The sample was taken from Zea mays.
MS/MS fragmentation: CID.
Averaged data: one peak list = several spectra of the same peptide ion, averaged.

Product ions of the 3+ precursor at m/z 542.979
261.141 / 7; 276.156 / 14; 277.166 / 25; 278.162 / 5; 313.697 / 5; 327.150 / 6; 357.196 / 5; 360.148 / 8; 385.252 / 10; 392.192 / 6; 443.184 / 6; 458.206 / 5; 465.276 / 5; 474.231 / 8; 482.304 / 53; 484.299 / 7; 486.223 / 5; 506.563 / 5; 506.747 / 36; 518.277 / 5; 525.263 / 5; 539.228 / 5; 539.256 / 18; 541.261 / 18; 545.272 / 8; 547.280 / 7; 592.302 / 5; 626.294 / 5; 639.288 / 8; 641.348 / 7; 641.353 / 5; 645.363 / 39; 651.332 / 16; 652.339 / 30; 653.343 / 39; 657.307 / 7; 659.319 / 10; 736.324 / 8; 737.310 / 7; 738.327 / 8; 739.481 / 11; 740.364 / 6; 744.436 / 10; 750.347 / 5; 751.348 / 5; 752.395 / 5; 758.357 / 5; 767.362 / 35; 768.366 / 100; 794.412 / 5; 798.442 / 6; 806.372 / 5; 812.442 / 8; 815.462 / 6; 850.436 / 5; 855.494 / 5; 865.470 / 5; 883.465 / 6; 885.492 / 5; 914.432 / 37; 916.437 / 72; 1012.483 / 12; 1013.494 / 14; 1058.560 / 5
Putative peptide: ILTLQGGEAVYPLPR (prob. 0.90)
Modifications: none | Bonds covered: 6 of 14 | Order taken from the database: I1-Q5, G6-E8, L13-R15
Fragment annotation: 385.252 -> y3, 465.276 -> y4-NH3, 482.304 -> y4, 641.353 -> y12-H2O 2+, 645.363 -> y5, 744.436 -> y6, 794.412 -> b8-H2O, 798.442 -> y7-NH3, 812.442 -> b8, 815.462 -> y7, 855.494 -> a9, 865.470 -> b9-H2O, 883.465 -> b9, 1058.560 -> y10